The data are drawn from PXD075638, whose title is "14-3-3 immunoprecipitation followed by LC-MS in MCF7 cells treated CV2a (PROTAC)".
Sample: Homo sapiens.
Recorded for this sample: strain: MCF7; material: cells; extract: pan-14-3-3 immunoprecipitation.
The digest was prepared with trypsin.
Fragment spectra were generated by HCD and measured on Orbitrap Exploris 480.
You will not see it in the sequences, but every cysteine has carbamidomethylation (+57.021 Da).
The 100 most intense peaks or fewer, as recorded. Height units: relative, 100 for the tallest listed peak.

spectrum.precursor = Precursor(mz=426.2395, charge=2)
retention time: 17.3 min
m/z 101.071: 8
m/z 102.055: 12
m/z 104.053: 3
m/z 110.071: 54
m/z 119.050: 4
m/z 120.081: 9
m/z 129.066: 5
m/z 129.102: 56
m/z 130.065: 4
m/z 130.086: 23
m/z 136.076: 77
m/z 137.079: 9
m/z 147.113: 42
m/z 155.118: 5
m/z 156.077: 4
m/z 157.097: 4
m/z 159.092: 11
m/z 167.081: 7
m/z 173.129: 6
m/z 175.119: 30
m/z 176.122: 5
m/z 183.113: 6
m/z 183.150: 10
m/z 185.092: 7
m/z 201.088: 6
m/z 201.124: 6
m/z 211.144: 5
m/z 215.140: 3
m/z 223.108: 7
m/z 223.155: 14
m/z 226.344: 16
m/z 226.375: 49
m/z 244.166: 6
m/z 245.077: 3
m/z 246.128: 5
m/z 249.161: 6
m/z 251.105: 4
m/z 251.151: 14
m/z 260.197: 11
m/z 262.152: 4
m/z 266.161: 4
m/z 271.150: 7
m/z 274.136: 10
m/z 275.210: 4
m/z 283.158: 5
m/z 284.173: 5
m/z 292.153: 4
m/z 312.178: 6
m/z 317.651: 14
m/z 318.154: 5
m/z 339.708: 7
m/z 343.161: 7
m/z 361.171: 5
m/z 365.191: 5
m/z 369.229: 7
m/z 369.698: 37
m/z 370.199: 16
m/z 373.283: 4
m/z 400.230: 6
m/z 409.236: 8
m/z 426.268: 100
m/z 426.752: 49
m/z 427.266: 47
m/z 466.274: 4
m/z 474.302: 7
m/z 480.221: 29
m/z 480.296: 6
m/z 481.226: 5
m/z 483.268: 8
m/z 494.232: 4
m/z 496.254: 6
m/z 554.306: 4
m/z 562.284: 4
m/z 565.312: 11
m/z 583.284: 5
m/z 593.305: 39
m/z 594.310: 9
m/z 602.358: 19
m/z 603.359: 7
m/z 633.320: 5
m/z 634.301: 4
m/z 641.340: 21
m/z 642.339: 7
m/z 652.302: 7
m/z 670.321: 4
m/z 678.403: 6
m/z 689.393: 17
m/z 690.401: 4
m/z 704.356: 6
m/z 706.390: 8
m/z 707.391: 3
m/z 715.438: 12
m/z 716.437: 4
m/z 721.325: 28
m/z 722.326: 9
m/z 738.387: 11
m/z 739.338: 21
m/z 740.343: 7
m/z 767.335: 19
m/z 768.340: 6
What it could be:
  LPSLEHR, probability 98%
Modifications: none
Chemical formula: C37H62N12O11
Error: -1.9 ppm
Protein match: Rho guanine nucleotide exchange factor 17 (ARHGEF17, Q96PE2)
Location: 2003-2009
Taxon: Homo sapiens
Measured neutral mass: 850.464 Da
Fragment matches: 102.06 imm E | 110.07 imm H | 175.12 y1 | 176.12 y1+i | 183.15 a2 | 211.14 b2 | 312.18 y2 | 369.70 y6^2 | 370.20 y6^2+i | 554.31 y4 | 641.34 y5 | 642.34 y5+i | 738.39 y6